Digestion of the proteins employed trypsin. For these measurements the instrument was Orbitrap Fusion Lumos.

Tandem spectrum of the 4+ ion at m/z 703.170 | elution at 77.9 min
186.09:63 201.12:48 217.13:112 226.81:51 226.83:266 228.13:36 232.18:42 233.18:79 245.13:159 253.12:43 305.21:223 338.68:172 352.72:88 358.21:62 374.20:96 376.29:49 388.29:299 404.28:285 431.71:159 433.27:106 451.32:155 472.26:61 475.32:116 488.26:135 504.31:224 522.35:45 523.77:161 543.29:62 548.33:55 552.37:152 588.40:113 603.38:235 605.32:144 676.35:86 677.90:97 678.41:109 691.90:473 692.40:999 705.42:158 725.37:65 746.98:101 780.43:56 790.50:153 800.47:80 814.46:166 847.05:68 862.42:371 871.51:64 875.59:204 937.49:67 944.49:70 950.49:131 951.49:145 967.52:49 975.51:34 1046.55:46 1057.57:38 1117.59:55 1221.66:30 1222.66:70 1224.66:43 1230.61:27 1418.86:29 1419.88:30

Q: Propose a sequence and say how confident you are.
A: [TMTpro]-DNAAADLAAISGQK[TMTpro]PLITK[TMTpro], 0.99

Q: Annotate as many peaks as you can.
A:
m/z 305.21: intact tag
m/z 451.32: y1
m/z 552.37: y2
m/z 605.32: b3
m/z 676.35: b4
m/z 746.98: y8++
m/z 790.50: y9++
m/z 847.05: y10++
m/z 862.42: b6
m/z 875.59: y5
m/z 975.51: b7
m/z 1046.55: b8
m/z 1117.59: b9

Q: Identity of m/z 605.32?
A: m/z: 605.32 | Ion: b3 | Description: the first 3 residues (DNA), charge 1+

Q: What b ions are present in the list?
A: b3, b4, b6, b7, b8 and b9.

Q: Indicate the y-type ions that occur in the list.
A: y1, y2, y5, y8, y9 and y10.

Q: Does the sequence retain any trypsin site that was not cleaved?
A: It has none.